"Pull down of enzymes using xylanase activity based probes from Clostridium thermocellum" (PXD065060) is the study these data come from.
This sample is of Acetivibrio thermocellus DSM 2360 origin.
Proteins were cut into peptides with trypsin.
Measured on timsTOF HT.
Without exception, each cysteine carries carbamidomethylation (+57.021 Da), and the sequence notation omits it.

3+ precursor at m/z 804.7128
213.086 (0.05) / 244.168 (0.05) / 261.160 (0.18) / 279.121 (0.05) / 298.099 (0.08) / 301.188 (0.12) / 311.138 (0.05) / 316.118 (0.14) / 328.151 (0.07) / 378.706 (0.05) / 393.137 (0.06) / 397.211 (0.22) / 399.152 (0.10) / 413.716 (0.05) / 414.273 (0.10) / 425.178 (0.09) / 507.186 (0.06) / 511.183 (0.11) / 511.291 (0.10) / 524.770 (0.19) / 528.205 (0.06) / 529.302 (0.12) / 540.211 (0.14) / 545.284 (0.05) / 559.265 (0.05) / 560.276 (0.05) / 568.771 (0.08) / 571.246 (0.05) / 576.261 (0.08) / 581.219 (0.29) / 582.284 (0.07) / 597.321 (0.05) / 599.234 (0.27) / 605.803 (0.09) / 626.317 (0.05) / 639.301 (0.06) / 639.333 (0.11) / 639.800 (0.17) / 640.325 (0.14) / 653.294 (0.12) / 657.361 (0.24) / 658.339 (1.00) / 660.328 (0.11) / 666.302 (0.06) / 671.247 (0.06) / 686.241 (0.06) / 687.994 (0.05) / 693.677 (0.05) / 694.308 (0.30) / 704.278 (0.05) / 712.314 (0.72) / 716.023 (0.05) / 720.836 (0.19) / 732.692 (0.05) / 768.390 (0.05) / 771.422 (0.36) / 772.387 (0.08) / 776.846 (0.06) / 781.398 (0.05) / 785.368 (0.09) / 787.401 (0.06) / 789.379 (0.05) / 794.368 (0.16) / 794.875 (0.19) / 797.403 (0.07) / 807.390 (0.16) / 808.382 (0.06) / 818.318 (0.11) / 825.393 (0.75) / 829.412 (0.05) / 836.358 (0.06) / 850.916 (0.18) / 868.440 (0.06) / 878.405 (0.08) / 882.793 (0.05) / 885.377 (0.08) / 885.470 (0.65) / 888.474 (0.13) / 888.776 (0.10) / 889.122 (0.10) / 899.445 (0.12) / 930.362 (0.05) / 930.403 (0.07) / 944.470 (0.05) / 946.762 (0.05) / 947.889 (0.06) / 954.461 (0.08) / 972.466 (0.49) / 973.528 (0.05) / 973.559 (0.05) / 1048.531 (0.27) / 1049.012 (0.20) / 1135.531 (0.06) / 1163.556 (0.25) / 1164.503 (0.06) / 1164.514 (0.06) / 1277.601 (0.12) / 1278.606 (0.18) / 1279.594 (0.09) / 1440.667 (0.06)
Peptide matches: {"EADPDALLFYNDYNIEDLGPK": 0.99}
Mods: none
Chemical formula: C109H158N24O38
Monoisotopic mass: 2411.1169 Da
Error: -0.1 ppm
Intensity explained: 71%
Backbone bonds with an ion: 15 of 20
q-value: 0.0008
Order not shown by the fragments: E1-D3, P4-A6, P20-K21
Peak labels:
* 213.086 = int. DP
* 244.168 = y2
* 261.160 = int. LF
* 298.099 = b3-H2O
* 301.188 = y3
* 311.138 = int. FY
* 316.118 = b3
* 397.211 = int. PDAL
* 399.152 = int. ADPD
* 414.273 = y4
* 507.186 = int. NDYN
* 511.291 = y5-H2O
* 524.770 = y9 2+
* 529.302 = y5
* 540.211 = int. FYND
* 581.219 = b6-H2O
* 582.284 = y10 2+
* 599.234 = b6
* 639.301 = y11 2+
* 640.325 = y6-H2O
* 657.361 = int. PDALLF
* 658.339 = y6
* 694.308 = b7-H2O
* 712.314 = b7
* 720.836 = y12 2+
* 771.422 = y7
* 785.368 = y13-H2O 2+
* 794.368 = y13 2+
* 794.875 = y13 2+ 13C
* 797.403 = a8
* 807.390 = b8-H2O
* 825.393 = b8
* 850.916 = y14 2+
* 868.440 = y8-NH3
* 885.470 = y8
* 944.470 = a9
* 954.461 = b9-H2O
* 972.466 = b9
* 1048.531 = y9
* 1049.012 = y18 2+
* 1135.531 = b10
* 1163.556 = y10
* 1277.601 = y11
* 1278.606 = y11 13C
* 1440.667 = y12